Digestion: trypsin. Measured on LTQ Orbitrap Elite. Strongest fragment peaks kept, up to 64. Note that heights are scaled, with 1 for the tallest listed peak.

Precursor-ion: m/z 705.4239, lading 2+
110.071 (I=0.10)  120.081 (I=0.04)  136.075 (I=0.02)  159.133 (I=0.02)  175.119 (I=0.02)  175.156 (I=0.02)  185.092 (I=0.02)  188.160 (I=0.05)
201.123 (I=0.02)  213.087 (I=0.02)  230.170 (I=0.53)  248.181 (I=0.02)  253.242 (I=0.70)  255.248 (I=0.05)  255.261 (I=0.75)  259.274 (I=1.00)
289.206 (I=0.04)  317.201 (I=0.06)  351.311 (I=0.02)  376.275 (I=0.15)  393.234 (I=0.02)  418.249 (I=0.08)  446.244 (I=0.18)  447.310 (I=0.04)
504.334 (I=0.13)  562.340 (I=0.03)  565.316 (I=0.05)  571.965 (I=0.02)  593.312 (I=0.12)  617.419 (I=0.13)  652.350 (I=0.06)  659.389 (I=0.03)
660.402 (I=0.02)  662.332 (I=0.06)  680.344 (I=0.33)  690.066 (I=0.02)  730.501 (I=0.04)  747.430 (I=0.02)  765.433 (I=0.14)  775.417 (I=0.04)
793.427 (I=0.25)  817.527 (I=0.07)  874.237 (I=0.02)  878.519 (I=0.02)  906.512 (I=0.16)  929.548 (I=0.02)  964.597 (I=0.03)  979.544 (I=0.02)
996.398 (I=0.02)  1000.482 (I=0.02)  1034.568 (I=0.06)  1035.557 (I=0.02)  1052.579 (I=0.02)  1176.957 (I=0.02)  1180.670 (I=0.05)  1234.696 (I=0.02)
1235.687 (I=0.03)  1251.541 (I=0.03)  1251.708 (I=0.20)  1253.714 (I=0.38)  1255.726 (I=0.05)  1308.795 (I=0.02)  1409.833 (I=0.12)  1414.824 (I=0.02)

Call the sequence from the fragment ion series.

For precursor m/z 705.4239 and charge 2+: neutral mass 1408.833 Da.

y series read C-terminus first; origin at water plus a proton (19.018):
y1 376.275: +357.257 = K(+229.16)
y2 504.334: +128.059 = Q
y3 617.419: +113.085 = L/I
y4 730.501: +113.082 = L/I
y5 817.527: +87.026 = S
y6 964.597: +147.070 = F
Intact peptide (MH+) less the final y ion: 445.24 = a gap, perhaps D + T, or E + S, after taking off the terminal +229.16

From the N-terminus, the b series, with one proton (1.007) as its origin:
b1 317.201: +316.194 = S with the terminal +229.16
b2 446.244: +129.043 = E
b3 593.312: +147.068 = F
b4 680.344: +87.032 = S
b5 793.427: +113.083 = L/I
b6 906.512: +113.085 = L/I
b7 1034.568: +128.056 = Q
Gap between the last b ion and the whole peptide (MH+, less water): 357.26 = K(+229.16)

The peptide that matches is (tmt)-SEFSIIQK(tmt), with a calculated mass of 1408.833 Da. These steps cannot tell L from I.

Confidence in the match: secure, 99%
What each peak is:
376.28  y1
504.33  y2
617.42  y3
730.50  y4
817.53  y5
964.60  y6
317.20  b1
446.24  b2
593.31  b3
680.34  b4
793.43  b5
906.51  b6
1034.57  b7
662.33  b4-18
775.42  b5-18
289.21  a1
418.25  a2
565.32  a3
652.35  a4
765.43  a5
878.52  a6
1409.83  parent
120.08  F immonium
230.17  tag ion